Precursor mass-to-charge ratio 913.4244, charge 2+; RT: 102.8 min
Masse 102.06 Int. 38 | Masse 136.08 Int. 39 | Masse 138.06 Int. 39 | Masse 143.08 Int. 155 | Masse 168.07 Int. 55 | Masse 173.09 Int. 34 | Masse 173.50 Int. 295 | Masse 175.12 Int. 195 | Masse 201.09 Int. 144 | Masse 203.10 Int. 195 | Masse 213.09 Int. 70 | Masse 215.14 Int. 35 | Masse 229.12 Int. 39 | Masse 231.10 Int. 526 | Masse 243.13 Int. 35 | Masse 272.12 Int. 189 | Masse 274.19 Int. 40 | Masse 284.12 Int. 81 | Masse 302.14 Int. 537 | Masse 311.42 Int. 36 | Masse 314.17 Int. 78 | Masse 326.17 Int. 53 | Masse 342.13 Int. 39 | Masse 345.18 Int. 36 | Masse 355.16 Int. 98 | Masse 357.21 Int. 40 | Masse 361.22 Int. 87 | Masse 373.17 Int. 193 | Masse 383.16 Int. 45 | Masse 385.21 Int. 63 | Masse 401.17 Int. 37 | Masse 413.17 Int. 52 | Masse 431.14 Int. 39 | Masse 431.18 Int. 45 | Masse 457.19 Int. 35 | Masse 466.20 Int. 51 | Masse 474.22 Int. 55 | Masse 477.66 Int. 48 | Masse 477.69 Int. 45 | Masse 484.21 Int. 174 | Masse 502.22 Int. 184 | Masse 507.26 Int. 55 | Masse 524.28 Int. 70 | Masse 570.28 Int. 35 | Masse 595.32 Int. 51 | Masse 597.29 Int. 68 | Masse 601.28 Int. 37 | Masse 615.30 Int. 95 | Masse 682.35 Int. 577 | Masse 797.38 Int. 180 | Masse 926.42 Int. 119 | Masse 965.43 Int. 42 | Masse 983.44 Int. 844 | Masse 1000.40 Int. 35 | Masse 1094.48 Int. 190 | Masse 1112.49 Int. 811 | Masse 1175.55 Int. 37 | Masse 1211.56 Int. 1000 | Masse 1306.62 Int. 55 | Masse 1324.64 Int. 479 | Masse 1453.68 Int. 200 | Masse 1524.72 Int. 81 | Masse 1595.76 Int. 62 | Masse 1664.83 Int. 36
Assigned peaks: 175.12 -> y(1) +R; 274.19 -> y(2) +V; 361.22 -> y(3) +S; 524.28 -> y(4) +Y; 595.32 -> y(5) +A; 682.35 -> y(6) +S; 797.38 -> y(7) +D; 926.42 -> y(8) +E; 983.44 -> y(9) +G; 1112.49 -> y(10) +E; 1211.56 -> y(11) +V; 1324.64 -> y(12) +I; 1453.68 -> y(13) +E; 1524.72 -> y(14) +A; 1595.76 -> y(15) +A; 231.10 -> b(2) +TE; 302.14 -> b(3) +A; 373.17 -> b(4) +A; 502.22 -> b(5) +E; 615.30 -> b(6) +I; 507.26 -> y(4)-17; 965.43 -> y(9)-18; 1094.48 -> y(10)-18; 1306.62 -> y(12)-18; 213.09 -> b(2)-18; 284.12 -> b(3)-18; 355.16 -> b(4)-18; 484.21 -> b(5)-18; 597.29 -> b(6)-18; 203.10 -> a(2); 345.18 -> a(4); 474.22 -> a(5); 143.08 -> internal-AA; 173.09 -> internal-EA-28; 201.09 -> internal-EA; 215.14 -> internal-EI-28; 229.12 -> internal-VE; 243.13 -> internal-EI; 272.12 -> internal-EAA; 314.17 -> internal-AEI; 385.21 -> internal-AAEI; 401.17 -> internal-EAAE; 431.14 -> internal-EGED; 102.06 -> E immonium; 136.08 -> Y immonium
ID: TEAAEIVEGEDSAYSVR
Reliability: 0.99
Mods: none | Formula: C76H120N20O32 | Calculated monoisotopic mass: 1824.8378 Da | Explained intensity: 89% | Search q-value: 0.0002 | Source protein: Filamin-C (Flnc, Q8VHX6) | Location: 2262-2278 | Observed mass: 1824.834 Da

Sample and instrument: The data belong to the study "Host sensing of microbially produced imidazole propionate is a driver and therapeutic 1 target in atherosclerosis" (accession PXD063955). organism=Mus musculus. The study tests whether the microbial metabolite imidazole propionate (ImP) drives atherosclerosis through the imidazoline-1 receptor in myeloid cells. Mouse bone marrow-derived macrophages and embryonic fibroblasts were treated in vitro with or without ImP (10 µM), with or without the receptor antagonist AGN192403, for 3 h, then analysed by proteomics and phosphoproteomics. The digesting enzyme was trypsin. Mass spectrometer: Orbitrap Fusion. Fragmentation method: HCD.